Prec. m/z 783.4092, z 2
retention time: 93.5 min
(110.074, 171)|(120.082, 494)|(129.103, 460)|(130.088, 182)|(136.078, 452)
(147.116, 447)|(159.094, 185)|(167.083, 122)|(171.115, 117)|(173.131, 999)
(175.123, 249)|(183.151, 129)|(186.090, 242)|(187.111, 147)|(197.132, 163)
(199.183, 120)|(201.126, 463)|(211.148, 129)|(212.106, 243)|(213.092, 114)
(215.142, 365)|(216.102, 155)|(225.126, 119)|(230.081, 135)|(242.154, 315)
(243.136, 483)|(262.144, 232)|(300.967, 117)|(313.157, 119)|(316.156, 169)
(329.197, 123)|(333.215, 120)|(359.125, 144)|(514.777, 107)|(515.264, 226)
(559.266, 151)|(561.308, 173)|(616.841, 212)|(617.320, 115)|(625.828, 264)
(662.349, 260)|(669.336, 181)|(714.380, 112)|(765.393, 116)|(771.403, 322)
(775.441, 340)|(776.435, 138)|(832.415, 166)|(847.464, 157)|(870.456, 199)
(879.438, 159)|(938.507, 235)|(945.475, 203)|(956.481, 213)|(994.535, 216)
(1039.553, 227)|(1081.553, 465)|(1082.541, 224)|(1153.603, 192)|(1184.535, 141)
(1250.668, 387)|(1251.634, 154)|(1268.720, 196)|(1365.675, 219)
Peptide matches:
1. SIDPNTYITWIDK (prob. 0.99)
Elemental formula: C72H108N16O23
Precursor mass error: +16.9 ppm
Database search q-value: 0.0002
Protein: Cytoplasmic dynein 1 heavy chain 1 (DYNC1H1, Q14204)
Protein positions: 1732-1744
Protein's organism: Homo sapiens
Observed mass: 1564.804 Da
Interpreted peaks: y1-H2O+ = 129.103, y1-NH3+ = 130.088, Imm-Y = 136.078, y1+ = 147.116, Imm-W = 159.094, a2+ = 173.131, b2+ = 201.126, y2+ = 262.144, b3+ = 316.156, y4+ = 561.308, y10-NH3++ = 617.320, y10++ = 625.828, y5+ = 662.349, y6+ = 775.441, y7+ = 938.507, y8+ = 1039.553, y9+ = 1153.603, y10+ = 1250.668, y11+ = 1365.675

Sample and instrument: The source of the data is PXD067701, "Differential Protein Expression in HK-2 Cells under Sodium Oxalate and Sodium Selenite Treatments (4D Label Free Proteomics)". The sample analysed here came from Homo sapiens. Recorded for this sample: strain: HK-2; material: cells. Proteins were proteolysed with trypsin. Run on Q Exactive, fragmented with HCD.